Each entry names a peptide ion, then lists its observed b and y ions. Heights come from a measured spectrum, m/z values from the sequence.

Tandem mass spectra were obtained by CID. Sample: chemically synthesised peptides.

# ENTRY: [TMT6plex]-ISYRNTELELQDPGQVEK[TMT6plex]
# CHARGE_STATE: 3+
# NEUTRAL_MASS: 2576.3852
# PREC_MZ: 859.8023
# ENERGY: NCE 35
Product m/z|RelativeIntensity|Annotation
1691.880|50|b12
1576.853|20|b11
1448.795|20|b10
1335.711|30|b9
1242.689|20|y9
1206.668|10|b8
1129.605|20|y8
1118.076|30|y17 2+
1101.566|40|b17 2+
1093.584|20|b7
1037.044|50|b16 2+
1001.547|60|y7
987.510|80|b15 2+
923.481|20|b14 2+
914.978|20|y14 2+
894.970|10|b13 2+
886.520|809|y6
846.444|999|b12 2+
807.433|20|y12 2+
789.467|150|y5
788.930|120|b11 2+
732.445|40|y4
724.901|100|b10 2+
668.359|120|b9 2+
604.387|90|y3
603.838|20|b8 2+
547.296|40|b7 2+
505.318|80|y2
443.763|50|y6 2+
376.276|80|y1
343.254|20|b1
//

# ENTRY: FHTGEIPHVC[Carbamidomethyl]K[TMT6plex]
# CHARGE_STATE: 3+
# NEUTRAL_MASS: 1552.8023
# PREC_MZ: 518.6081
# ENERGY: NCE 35
Product m/z|RelativeIntensity|Annotation
869.486|40|y5
685.330|10|b6
635.375|999|y3
584.821|420|y8 2+
572.246|10|b5
556.310|20|y7 2+
536.306|90|y2
491.789|70|y6 2+
460.225|30|b8 2+
435.247|120|y5 2+
386.182|60|b3
376.276|30|y1
318.191|40|y3 2+
286.627|80|b5 2+
285.135|390|b2
268.657|10|y2 2+
//

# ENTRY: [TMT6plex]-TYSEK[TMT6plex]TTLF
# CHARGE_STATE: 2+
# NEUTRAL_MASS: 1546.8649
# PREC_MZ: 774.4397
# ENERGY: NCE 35
Product m/z|RelativeIntensity|Annotation
1217.661|150|y8
1168.661|10|b6
1067.614|20|b5
1054.598|130|y7
967.566|50|y6
838.524|170|y5
710.356|150|b4
691.900|999|b8 2+
635.358|899|b7 2+
609.334|10|y8 2+
584.834|260|b6 2+
581.313|50|b3
534.310|150|b5 2+
494.281|60|b2
331.218|70|b1
//

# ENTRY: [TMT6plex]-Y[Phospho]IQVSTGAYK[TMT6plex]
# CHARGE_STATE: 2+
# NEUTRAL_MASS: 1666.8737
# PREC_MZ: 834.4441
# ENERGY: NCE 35
Product m/z|RelativeIntensity|Annotation
1292.613|210|b9
1195.688|330|y9
1129.549|200|b8
1082.604|330|y8
1058.512|50|b7
1001.491|30|b6
954.546|390|y7
900.443|60|b5
855.477|999|y6
813.411|799|b4
768.445|360|y5
714.343|470|b3
667.398|430|y4
610.376|150|y3
586.284|200|b2
539.339|370|y2
477.777|10|y7 2+
473.200|410|b1
376.276|340|y1
//

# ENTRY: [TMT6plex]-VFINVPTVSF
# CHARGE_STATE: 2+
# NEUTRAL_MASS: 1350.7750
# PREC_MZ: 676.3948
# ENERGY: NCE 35
Product m/z|RelativeIntensity|Annotation
1099.671|250|b8
1000.603|48|b7
802.502|844|b5
763.398|36|y7
703.434|36|b4
649.356|24|y6
589.391|48|b3
550.287|999|y5
352.187|12|y3
253.118|83|y2
//